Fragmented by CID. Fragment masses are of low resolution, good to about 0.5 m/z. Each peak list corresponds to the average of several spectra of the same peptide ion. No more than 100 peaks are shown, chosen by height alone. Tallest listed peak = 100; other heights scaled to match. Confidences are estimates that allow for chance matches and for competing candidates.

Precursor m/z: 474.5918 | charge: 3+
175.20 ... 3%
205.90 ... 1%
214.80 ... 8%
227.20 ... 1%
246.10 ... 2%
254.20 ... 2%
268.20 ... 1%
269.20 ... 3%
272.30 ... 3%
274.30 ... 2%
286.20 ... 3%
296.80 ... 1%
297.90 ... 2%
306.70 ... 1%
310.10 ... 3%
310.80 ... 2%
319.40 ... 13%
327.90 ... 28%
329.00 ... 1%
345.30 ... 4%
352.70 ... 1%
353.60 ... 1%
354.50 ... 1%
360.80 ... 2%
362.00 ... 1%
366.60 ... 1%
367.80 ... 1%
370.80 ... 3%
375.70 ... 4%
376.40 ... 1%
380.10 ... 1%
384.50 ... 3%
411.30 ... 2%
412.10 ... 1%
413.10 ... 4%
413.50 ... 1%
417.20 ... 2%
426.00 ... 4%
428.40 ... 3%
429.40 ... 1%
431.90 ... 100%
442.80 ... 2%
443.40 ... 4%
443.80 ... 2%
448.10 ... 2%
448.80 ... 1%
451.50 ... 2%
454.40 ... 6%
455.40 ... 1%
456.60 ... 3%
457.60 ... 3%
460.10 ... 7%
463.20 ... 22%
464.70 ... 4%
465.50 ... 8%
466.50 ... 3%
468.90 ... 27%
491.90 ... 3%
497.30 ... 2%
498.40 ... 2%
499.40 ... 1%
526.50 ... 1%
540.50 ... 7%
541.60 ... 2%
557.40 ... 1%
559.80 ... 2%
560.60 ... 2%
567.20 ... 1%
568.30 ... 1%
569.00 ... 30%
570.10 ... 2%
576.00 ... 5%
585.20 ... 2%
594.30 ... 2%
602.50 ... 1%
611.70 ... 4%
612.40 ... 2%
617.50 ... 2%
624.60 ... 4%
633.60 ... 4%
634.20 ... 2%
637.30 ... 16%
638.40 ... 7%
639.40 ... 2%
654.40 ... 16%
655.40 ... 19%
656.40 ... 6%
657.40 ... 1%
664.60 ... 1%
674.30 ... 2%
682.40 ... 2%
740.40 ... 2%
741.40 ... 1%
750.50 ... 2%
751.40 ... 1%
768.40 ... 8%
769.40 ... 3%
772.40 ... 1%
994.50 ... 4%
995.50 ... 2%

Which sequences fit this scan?
ERGPGTGLPERPR, very strong, 99%

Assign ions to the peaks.
y12+++ 431.90
y11++ 569.00
y5++ or b7++ 327.90
parent-H2O+++ 468.90
y8++ 463.20
b7 655.40
y5-NH3 or b7-H2O 637.30
y5 654.40
b7-H2O++ 319.40
b8 768.40
b7 isotope 656.40
b11++ 576.00
b10 994.50
y1 175.20
y3 428.40
y9++ 491.90
b2 286.20
y2 272.30
b8 isotope 769.40
y2-H2O 254.20
b10 isotope 995.50